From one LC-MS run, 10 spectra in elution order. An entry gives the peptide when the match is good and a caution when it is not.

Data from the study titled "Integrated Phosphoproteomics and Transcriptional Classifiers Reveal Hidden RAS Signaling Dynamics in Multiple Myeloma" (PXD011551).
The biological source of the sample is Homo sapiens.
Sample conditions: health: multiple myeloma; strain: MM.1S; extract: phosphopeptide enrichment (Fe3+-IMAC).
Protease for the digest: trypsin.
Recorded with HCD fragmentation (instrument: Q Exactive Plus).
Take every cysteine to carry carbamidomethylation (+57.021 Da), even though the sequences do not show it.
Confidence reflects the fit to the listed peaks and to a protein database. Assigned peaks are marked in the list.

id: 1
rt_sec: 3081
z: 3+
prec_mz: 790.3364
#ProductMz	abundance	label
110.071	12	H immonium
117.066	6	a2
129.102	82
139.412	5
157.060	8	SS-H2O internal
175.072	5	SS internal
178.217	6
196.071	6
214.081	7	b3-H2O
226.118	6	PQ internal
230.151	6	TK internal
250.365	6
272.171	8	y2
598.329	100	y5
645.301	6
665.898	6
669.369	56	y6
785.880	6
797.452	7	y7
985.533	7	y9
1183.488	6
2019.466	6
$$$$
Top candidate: GSSSSS[Phospho]PEHSASSDSTKAPQTPR at M+1 (outside chance); alternatively GSSSSSPEHSAS[Phospho]SDSTKAPQTPR at M+1 (outside chance); alternatively GSSSSSPEHSASS[Phospho]DSTKAPQTPR at M+1 (outside chance); alternatively GSSSSSPEHS[Phospho]ASSDSTKAPQTPR at M+1 (outside chance)
Same sequence; the site is what is uncertain.
Measured neutral mass: 2367.987 Da (M+1 peak)

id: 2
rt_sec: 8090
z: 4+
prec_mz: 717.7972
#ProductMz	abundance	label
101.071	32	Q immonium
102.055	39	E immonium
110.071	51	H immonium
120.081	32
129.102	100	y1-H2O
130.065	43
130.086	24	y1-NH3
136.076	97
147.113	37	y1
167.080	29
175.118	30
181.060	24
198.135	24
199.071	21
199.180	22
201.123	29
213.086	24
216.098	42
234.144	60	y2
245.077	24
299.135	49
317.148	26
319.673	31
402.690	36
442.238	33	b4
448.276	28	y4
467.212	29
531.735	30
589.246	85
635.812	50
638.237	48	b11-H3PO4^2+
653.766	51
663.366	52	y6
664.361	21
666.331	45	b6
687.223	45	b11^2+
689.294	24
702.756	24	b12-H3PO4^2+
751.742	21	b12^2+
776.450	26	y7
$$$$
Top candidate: GLRDSHS[Phospho]S[Phospho]EEDEASSQTDLSQTISK at M+1 (favoured); alternatively GLRDS[Phospho]HSS[Phospho]EEDEASSQTDLSQTISK at M+1 (outside chance); alternatively GLRDS[Phospho]HS[Phospho]SEEDEASSQTDLSQTISK at M+1 (outside chance)
Same sequence; the site is what is uncertain.
Measured neutral mass: 2867.160 Da (M+1 peak)

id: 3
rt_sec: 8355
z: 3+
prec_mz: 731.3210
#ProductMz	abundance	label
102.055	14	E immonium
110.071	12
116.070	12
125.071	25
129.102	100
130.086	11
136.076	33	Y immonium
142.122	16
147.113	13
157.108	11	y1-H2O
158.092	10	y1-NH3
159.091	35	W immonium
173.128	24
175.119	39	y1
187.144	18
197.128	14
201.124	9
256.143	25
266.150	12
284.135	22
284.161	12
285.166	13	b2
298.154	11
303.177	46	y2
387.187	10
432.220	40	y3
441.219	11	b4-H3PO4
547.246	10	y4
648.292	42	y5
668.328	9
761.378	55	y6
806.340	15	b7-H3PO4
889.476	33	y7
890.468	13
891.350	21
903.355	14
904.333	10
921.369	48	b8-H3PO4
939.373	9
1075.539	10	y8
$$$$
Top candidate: RQS[Phospho]SSYDDPWKITDEQR at M+1 (uncertain); alternatively RQSS[Phospho]SYDDPWKITDEQR at M+1 (outside chance); alternatively RQSSS[Phospho]YDDPWKITDEQR at M+1 (outside chance)
Same sequence; the site is what is uncertain.
Measured neutral mass: 2190.941 Da (M+1 peak)

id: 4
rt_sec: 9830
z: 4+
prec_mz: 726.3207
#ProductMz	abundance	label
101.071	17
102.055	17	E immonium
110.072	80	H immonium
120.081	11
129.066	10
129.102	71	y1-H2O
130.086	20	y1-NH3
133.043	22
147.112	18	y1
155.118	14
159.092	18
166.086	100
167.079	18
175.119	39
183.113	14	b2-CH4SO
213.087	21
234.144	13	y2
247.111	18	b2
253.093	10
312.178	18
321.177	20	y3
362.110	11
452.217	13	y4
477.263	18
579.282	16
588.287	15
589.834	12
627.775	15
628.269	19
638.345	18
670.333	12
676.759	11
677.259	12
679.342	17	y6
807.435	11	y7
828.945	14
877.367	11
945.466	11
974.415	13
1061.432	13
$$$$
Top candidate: VM[Oxidation]S[Phospho]SSNPDLAGTHSAADEEVKNIMSSK at M+1 (outside chance); alternatively VM[Oxidation]SSS[Phospho]NPDLAGTHSAADEEVKNIMSSK at M+1 (outside chance); alternatively VM[Oxidation]SSSNPDLAGTHS[Phospho]AADEEVKNIMSSK at M+1 (outside chance); alternatively VM[Oxidation]SS[Phospho]SNPDLAGTHSAADEEVKNIMSSK at M+1 (outside chance)
Same sequence; the site is what is uncertain.
Measured neutral mass: 2901.254 Da (M+1 peak)

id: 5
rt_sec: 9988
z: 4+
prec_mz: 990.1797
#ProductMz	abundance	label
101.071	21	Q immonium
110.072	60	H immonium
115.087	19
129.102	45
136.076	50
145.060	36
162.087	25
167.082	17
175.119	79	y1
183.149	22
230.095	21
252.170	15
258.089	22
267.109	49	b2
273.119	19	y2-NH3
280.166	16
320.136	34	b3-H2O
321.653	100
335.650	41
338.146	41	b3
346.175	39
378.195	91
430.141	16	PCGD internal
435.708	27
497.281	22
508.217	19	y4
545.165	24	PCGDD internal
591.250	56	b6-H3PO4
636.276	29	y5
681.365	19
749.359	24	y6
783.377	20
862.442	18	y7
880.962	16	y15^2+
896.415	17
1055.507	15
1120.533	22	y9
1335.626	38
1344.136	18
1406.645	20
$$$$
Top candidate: HEAPSS[Phospho]PISGQPCGDDQNAS[Phospho]PSKLSKEELIQSMDR at M+2 (uncertain); alternatively HEAPSS[Phospho]PIS[Phospho]GQPCGDDQNASPSKLSKEELIQSMDR at M+2 (outside chance); alternatively HEAPS[Phospho]SPISGQPCGDDQNAS[Phospho]PSKLSKEELIQSMDR at M+2 (outside chance); alternatively HEAPSSPIS[Phospho]GQPCGDDQNAS[Phospho]PSKLSKEELIQSMDR at M+2 (outside chance)
Same sequence; the site is what is uncertain.
Measured neutral mass: 3956.690 Da (M+2 peak)

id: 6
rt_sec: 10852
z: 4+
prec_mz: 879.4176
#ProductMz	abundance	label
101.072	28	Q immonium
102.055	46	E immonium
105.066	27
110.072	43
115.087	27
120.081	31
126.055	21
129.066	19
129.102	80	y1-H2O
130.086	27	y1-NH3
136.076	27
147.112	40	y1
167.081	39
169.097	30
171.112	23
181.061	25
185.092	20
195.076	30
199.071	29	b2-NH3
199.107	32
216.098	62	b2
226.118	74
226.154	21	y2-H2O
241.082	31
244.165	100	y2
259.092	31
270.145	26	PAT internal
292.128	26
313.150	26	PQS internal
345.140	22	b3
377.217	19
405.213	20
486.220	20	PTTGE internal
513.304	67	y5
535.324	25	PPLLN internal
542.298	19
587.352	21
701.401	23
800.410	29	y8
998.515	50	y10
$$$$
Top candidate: SQEELS[Phospho]PSPPLLNPSTPQSTESQPTTGEPATPK at M+2 (outside chance); alternatively SQEELSPS[Phospho]PPLLNPSTPQSTESQPTTGEPATPK at M+2 (outside chance)
Same sequence; the site is what is uncertain.
Measured neutral mass: 3513.641 Da (M+2 peak)

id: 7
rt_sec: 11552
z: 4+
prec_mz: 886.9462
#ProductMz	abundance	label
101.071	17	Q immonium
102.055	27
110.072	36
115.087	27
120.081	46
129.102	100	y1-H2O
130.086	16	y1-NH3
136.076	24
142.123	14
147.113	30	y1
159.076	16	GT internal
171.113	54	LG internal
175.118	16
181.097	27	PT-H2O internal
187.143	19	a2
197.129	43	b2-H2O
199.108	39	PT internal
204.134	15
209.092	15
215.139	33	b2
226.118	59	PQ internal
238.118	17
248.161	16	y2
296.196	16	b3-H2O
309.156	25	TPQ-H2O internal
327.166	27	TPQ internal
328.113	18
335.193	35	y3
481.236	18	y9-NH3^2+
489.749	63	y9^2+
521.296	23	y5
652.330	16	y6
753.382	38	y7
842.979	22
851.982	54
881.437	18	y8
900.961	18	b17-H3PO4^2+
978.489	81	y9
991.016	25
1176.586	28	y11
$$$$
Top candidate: ITVPRLS[Phospho]VGSVTSRPST[Phospho]PTLGTPTPQTMSVSTK at M+1 (outside chance); alternatively ITVPRLS[Phospho]VGS[Phospho]VTSRPSTPTLGTPTPQTMSVSTK at M+1 (outside chance); alternatively ITVPRLS[Phospho]VGSVTS[Phospho]RPSTPTLGTPTPQTMSVSTK at M+1 (outside chance); alternatively ITVPRLSVGS[Phospho]VTSRPST[Phospho]PTLGTPTPQTMSVSTK at M+1 (outside chance)
Same sequence; the site is what is uncertain.
Measured neutral mass: 3543.756 Da (M+1 peak)

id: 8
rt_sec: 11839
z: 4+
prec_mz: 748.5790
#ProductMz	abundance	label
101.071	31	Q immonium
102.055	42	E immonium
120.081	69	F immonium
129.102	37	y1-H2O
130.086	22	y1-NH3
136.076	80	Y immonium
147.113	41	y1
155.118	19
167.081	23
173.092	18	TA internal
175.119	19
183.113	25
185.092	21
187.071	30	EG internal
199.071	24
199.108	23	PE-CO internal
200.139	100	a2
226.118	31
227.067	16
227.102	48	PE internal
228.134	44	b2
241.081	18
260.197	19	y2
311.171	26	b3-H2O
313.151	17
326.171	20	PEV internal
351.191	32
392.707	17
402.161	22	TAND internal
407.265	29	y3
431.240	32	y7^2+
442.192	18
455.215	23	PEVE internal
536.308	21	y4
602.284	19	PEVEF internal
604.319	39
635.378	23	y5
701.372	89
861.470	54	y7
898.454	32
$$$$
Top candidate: NLTANDPS[Phospho]QEYVASEGEEDPEVEFLK at M+1 (outside chance); alternatively NLTANDPSQEY[Phospho]VASEGEEDPEVEFLK at M+1 (outside chance); alternatively NLTANDPSQEYVAS[Phospho]EGEEDPEVEFLK at M+1 (outside chance); alternatively NLT[Phospho]ANDPSQEYVASEGEEDPEVEFLK at M+1 (outside chance)
Same sequence; the site is what is uncertain.
Measured neutral mass: 2990.287 Da (M+1 peak)

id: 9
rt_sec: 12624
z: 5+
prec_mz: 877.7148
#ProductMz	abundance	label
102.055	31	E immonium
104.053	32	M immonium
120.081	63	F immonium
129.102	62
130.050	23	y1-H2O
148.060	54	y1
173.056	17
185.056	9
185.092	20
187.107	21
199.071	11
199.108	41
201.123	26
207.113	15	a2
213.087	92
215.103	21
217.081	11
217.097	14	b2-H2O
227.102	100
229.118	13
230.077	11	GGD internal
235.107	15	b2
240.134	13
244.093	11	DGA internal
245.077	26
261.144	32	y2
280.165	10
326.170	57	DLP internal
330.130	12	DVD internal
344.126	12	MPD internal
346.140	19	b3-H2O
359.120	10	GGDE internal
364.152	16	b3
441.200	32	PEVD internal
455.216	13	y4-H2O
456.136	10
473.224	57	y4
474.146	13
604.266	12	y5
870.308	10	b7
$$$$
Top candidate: FSEMM[Oxidation]NNMGGDEDVDLPEVDGADDDS[Phospho]QDS[Phospho]DDEKMPDLE at M+2 (outside chance); alternatively FSEM[Oxidation]MNNMGGDEDVDLPEVDGADDDS[Phospho]QDS[Phospho]DDEKMPDLE at M+2 (outside chance); alternatively FSEMMNNM[Oxidation]GGDEDVDLPEVDGADDDS[Phospho]QDS[Phospho]DDEKMPDLE at M+2 (outside chance)
Same sequence; the site is what is uncertain.
Measured neutral mass: 4383.538 Da (M+2 peak)

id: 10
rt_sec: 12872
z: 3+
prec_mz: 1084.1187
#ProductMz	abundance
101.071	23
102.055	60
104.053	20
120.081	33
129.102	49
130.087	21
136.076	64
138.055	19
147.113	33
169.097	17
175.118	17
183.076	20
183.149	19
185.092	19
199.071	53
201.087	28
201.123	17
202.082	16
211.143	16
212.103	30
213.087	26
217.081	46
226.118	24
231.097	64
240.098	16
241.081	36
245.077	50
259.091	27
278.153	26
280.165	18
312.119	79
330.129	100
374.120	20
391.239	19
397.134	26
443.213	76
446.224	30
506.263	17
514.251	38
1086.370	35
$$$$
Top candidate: no reliable match
Measured neutral mass: 3249.334 Da